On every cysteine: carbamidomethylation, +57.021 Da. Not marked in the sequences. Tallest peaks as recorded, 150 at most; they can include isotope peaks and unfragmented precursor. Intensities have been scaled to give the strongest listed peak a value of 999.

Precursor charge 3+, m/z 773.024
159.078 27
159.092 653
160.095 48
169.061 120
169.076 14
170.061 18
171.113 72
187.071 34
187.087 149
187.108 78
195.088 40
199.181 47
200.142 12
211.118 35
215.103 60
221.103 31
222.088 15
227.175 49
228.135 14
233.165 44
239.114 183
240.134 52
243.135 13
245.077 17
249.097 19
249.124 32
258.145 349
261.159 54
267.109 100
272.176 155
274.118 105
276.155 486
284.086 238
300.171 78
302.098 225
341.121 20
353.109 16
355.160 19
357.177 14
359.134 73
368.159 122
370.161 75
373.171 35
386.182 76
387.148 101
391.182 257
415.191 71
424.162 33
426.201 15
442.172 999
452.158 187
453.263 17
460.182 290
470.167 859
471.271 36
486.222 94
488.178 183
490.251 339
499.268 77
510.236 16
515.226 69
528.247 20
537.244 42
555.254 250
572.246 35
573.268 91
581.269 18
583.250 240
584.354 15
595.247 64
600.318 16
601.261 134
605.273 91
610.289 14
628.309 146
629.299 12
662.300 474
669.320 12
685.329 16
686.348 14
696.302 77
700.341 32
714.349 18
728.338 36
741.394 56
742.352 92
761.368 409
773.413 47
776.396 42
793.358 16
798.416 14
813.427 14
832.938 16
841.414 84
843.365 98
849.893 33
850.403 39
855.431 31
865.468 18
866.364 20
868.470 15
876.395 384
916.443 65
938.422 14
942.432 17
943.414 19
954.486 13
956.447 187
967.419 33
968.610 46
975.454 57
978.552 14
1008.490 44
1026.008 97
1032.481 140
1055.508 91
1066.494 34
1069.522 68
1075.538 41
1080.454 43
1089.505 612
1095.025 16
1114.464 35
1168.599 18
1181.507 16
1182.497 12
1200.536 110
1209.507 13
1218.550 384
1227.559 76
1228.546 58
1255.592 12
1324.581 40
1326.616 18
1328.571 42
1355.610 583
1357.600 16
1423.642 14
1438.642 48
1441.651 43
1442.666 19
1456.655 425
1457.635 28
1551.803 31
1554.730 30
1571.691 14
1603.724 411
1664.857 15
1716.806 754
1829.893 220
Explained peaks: 276.16 is y_2 +EK; 391.18 is y_3 +D; 490.25 is y_4 +V; 605.27 is y_5 +D; 662.30 is y_6 +G; 761.37 is y_7 +V; 876.40 is y_8 +D; 975.45 is y_9 +V; 1032.48 is y_10 +G; 1089.51 is y_11 +G; 1218.55 is y_12 +E; 1355.61 is y_13 +H; 1456.66 is y_14 +T; 1603.72 is y_15 +F; 1716.81 is y_16 +L; 1829.89 is y_17 +I; 1008.49 is y_18(2+) +W; 187.07 is b_2 +EG; 302.10 is b_3 +D; 488.18 is b_4 +W; 601.26 is b_5 +I; 714.35 is b_6 +L; 258.15 is y_2-H2O; 373.17 is y_3-H2O; 187.09 is y_3-H2O(2+); 1200.54 is y_12-H2O; 1438.64 is y_14-H2O; 793.36 is y_15-H2O(2+); 169.06 is b_2-H2O; 284.09 is b_3-H2O; 470.17 is b_4-H2O; 583.25 is b_5-H2O; 159.08 is a_2; 460.18 is a_4; 573.27 is a_5; 686.35 is a_6; 187.11 is int VD-CO; 199.18 is int IL-CO; 211.12 is int TH-CO; 215.10 is int VD; 221.10 is int TH-H2O; 227.18 is int IL; 233.17 is int LF-CO; 239.11 is int TH; 245.08 is int DE; 249.10 is int HE-H2O; 249.12 is int FT; 261.16 is int LF; 267.11 is int HE; 272.18 is int WI-CO; 300.17 is int WI; 359.13 is int GDW; 368.16 is int THE; 386.18 is int FTH; 387.15 is int DVGD; 499.27 is int LFTH; 515.23 is int FTHE; 159.09 is immonium W; 160.10 is immonium W M+1
Match: EGDWILFTHEGGVDVGDVDEK [0.99]
PTMs: none
Molecular formula: C102H149N25O37
Backbone bonds with an ion: 18 of 20
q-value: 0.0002
Precursor neutral mass: 2316.050 Da
Order not shown by the fragments: E1-G2, E20-K21

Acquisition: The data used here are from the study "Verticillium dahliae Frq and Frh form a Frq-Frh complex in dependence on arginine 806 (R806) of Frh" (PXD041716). The sample comes from Verticillium dahliae JR2. Digestion protease: trypsin. MS instrument: Q Exactive HF. The peak lists were processed by MaxQuant, which moves fragments of known charge to their 1+ m/z.